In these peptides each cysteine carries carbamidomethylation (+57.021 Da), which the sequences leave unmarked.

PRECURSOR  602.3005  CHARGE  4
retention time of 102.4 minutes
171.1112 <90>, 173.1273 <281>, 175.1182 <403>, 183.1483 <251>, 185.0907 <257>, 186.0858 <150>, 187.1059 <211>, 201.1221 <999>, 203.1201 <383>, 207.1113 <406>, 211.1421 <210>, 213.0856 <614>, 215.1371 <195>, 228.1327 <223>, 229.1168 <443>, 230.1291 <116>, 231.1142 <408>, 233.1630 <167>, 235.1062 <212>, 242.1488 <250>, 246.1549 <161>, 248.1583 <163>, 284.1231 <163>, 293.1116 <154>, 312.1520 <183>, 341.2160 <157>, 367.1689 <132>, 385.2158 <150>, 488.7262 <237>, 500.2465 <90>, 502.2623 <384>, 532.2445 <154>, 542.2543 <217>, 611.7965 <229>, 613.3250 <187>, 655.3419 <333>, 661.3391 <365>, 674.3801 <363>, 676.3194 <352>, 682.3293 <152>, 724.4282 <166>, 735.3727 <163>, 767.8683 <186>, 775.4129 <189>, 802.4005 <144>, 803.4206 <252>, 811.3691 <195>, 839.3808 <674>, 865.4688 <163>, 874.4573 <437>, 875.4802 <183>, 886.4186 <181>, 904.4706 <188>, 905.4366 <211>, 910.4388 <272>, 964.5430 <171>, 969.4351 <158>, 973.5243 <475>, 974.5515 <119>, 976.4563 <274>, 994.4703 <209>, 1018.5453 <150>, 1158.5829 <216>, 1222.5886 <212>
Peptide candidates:
1. GGAEVQIFAPDVPQ(deam)M(ox)HVIDHTK [0.80]
Peak annotations:
- 248.16: y2
- 385.22: y3
- 500.25: y4
- 613.33: y5
- 1222.59: y10
- 611.80: y10 2+
- 661.34: y11 2+
- 186.09: b3
- 542.25: b6
- 655.34: b7
- 802.40: b8
- 1158.58: y10-CH4SO
- 839.38: b16-NH3 2+

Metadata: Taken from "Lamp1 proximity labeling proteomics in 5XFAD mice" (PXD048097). The sample was obtained from Mus musculus. Experimental condition: treatment: proximity labeling with Lamp1 bait. enzyme=trypsin. How were the spectra acquired? On Q Exactive, using HCD.